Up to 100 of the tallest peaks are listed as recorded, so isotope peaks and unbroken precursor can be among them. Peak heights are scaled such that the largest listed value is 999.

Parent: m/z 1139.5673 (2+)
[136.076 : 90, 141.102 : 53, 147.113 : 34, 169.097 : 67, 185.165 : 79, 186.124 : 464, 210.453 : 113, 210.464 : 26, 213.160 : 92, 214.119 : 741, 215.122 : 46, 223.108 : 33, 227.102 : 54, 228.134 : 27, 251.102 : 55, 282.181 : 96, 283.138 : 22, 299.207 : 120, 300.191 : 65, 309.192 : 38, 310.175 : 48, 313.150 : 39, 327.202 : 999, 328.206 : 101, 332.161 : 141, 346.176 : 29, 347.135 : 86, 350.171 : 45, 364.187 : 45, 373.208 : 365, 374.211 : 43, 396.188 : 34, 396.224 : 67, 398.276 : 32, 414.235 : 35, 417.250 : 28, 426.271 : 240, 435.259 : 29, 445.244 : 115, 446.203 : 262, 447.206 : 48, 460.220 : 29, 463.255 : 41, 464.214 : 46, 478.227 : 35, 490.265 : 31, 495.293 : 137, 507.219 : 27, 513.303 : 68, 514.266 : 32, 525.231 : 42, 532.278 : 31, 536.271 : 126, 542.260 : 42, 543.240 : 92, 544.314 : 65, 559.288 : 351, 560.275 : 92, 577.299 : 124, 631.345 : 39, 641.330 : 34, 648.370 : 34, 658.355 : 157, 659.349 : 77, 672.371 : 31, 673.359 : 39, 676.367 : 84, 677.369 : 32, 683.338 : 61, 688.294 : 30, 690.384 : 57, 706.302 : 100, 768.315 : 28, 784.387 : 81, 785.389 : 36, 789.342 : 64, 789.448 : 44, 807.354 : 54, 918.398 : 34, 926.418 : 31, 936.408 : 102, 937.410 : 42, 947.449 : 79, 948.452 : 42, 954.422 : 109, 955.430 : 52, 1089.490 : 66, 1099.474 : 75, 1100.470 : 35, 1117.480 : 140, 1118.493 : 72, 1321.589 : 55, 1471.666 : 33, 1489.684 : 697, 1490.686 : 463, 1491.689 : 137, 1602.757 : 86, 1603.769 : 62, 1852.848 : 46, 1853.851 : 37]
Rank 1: NVLVSYIPAGSTEYTFYPEK (0.99)
Modifications: none; Molecular formula: C107H156N22O33; Calculated monoisotopic mass: 2277.1205 Da; Explained intensity: 70%; Backbone bonds with an ion: 13 of 19; Protein: VWFD domain-containing protein (BOX15_Mlig026350g1, A0A267GUZ7); Position in protein: 5464-5483; Precursor neutral mass: 2277.120 Da; Order not shown by the fragments: N1-V2, P8-A9, G10-E13, P18-E19
Fragment assignments: imm Y = 136.076 | internal-PA-CO = 141.102 | y1 = 147.113 | internal-PA = 169.097 | internal-VL-CO = 185.165 | a2 = 186.124 | internal-VL = 213.160 | b2 = 214.119 | b2 M+1 = 215.122 | internal-SY-CO = 223.108 | internal-PE = 227.102 | internal-SY = 251.102 | internal-IPA = 282.181 | a3 = 299.207 | internal-LVS = 300.191 | b3-H2O = 309.192 | b3-NH3 = 310.175 | internal-PAGS = 313.150 | b3 = 327.202 | b3 M+1 = 328.206 | internal-VSY-H2O = 332.161 | internal-SYI-H2O = 346.176 | internal-VSY = 350.171 | internal-SYI = 364.187 | y3 = 373.208 | y3 M+1 = 374.211 | a4 = 398.276 | b4 = 426.271 | internal-YIPA = 445.244 | internal-LVSY = 463.255 | b5-H2O = 495.293 | b5 = 513.303 | y4 = 536.271 | internal-PAGSTE = 543.240 | a6 = 648.370 | b6-H2O = 658.355 | b6 = 676.367 | b6 M+1 = 677.369 | y5 = 683.338 | y6 = 784.387 | y6 M+1 = 785.389 | b7 = 789.448 | y7 = 947.449 | y7 M+1 = 948.452 | y11 = 1321.589 | y13-H2O = 1471.666 | y13 = 1489.684 | y13 M+1 = 1490.686 | y13 M+2 = 1491.689 | y14 = 1602.757 | y14 M+1 = 1603.769 | y16 = 1852.848 | y16 M+1 = 1853.851

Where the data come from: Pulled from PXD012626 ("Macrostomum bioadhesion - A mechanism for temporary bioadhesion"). Sampled organism(s): Macrostomum lignano. Conditions of this sample: strain: DV1; material: adhesive footprints. Cleavage enzyme: trypsin. The measurements used Q Exactive as the mass spectrometer and HCD for fragmentation.